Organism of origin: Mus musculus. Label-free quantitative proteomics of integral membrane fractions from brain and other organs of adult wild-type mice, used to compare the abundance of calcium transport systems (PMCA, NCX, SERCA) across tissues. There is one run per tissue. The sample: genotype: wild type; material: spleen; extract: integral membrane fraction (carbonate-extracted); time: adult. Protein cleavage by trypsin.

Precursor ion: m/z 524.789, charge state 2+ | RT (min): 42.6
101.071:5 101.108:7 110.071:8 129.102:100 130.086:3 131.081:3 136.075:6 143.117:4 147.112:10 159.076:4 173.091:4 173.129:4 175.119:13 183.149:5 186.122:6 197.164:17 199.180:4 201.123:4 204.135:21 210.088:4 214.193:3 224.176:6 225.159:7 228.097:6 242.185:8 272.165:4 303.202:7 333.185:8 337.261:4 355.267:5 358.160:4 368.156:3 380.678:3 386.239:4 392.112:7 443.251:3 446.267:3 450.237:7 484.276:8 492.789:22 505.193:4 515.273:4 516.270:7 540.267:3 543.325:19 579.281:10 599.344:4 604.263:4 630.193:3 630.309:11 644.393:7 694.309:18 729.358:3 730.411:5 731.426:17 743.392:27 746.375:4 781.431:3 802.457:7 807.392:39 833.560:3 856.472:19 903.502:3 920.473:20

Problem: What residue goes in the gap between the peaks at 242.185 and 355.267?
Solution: The gap comes to 113.082. The residue that fits is leucine or isoleucine (L/I), residue mass 113.084.

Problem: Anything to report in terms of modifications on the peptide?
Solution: Yes. Mods: oxidation on M6.

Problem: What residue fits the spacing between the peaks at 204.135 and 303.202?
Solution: The gap amounts to 99.067; the matching residue is valine (V) at residue mass 99.068.

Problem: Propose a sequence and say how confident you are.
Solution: KLIDEM(ox)VGK - 0.99

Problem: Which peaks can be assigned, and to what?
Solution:
ion	m/z
y1+	147.112
y2+	204.135
y3+	303.202
y4+	450.237
y5+	579.281
y6+	694.309
y7+	807.392
y8+	920.473
b2+	242.185
b3+	355.267
b5+	599.344
b6+	746.375
y1-H2O+	129.102
y1-NH3+	130.086
y2-H2O+	186.122
y4-CH4SO+	386.239
y6-CH4SO+	630.309
y7-CH4SO+	743.392
y8-CH4SO+	856.472
b2-H2O+	224.176
b2-NH3+	225.159
b3-H2O+	337.261
a1+	101.108
a2+	214.193
precursor-CH4SO++	492.789
precursor-NH3++	516.270
int IDE	358.160
int DEM(ox)	392.112
int IDEM(ox)	505.193

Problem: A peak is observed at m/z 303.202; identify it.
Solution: For m/z 303.202, the assignment is y3+: the last 3 residues (VGK), charge 1+.

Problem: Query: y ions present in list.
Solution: y1, y2, y3, y4, y5, y6, y7 and y8.